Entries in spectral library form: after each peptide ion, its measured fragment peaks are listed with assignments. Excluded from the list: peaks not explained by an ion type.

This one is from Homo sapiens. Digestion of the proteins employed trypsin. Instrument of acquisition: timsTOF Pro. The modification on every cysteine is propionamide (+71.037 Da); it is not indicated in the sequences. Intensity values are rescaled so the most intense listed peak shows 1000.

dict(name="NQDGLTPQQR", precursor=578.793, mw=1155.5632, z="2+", mz=[226.082, 243.109, 341.109, 398.129, 414.211, 415.160, 431.240, 511.264, 528.289, 570.283, 611.323, 612.264, 629.338, 742.420, 799.444, 914.471, 1025.501], RelativeIntensity=[27, 58, 35, 33, 29, 84, 81, 62, 1000, 37, 32, 87, 698, 165, 571, 878, 31], label=["b2-NH3+", "b2+", "b3-NH3+", "b4-NH3+", "y3-NH3+", "b4+", "y3+", "y4-NH3+", "y4+", "prec-NH3++", "y5-H2O+", "b6-NH3+", "y5+", "y6+", "y7+", "y8+", "y9-NH3+"])
Match confidence: secure

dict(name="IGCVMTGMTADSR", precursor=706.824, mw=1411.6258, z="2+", mz=[262.149, 331.147, 345.163, 377.178, 444.234, 462.185, 549.264, 613.264, 658.311, 680.304, 737.324, 838.373, 864.388, 951.401, 952.391, 969.414, 1068.485, 1069.479, 1299.545], RelativeIntensity=[133, 97, 67, 143, 125, 60, 228, 44, 70, 278, 630, 1000, 59, 107, 63, 774, 175, 185, 98], label=["y2+", "internal-GCV", "b3+", "y3+", "b4+", "internal-GCVM", "y5+", "y11-NH3++", "b6-H2O+", "y6+", "y7+", "y8+", "b8+", "y9-H2O+", "y9-NH3+", "y9+", "y10+", "y10+ 13C", "y12+"])
Match confidence: secure

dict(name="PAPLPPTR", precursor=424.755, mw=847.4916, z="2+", mz=[308.197, 356.194, 373.221, 405.251, 453.248, 470.281, 476.284, 566.335, 583.357, 662.402, 663.385, 680.409], RelativeIntensity=[36, 103, 167, 16, 68, 14, 28, 45, 196, 49, 295, 1000], label=["internal-PLP", "y3-NH3+", "y3+", "internal-PLPP", "y4-NH3+", "y4+", "b5+", "y5-NH3+", "y5+", "y6-H2O+", "y6-NH3+", "y6+"])
Match confidence: probable